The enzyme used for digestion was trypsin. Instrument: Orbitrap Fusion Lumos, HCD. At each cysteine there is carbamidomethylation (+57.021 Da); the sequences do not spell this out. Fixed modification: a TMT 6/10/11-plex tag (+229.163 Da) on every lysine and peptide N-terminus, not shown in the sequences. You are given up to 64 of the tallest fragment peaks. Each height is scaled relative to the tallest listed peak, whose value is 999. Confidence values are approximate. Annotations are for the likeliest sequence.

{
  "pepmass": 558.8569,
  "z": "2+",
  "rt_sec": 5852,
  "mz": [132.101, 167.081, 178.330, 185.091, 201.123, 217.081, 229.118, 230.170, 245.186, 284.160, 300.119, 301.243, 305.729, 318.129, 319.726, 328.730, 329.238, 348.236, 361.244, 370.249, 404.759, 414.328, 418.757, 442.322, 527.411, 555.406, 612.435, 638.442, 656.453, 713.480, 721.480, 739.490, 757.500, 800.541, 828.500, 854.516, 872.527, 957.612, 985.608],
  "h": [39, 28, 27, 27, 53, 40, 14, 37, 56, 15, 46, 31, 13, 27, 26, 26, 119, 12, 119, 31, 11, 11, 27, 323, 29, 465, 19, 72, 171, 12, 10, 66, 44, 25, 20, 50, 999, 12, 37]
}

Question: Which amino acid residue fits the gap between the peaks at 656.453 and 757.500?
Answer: The gap amounts to 101.047; the matching residue is threonine (T) at residue mass 101.048.

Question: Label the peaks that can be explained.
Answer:
- 132.101: y1 +L
- 245.186: y2 +L
- 329.238: b1 +V
- 442.322: b2 +L
- 555.406: b3 +I
- 656.453: b4 +T
- 757.500: b5 +T
- 872.527: b6 +D
- 985.608: b7 +L
- 638.442: b4-H2O
- 739.490: b5-H2O
- 854.516: b6-H2O
- 301.243: a1
- 414.328: a2
- 527.411: a3
- 957.612: a7
- 201.123: int DL-CO
- 217.081: int TD
- 229.118: int DL
- 300.119: int TTD-H2O
- 318.129: int TTD
- 230.170: whole tag

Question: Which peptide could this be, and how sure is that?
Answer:
#1 VLITTDLL | 99%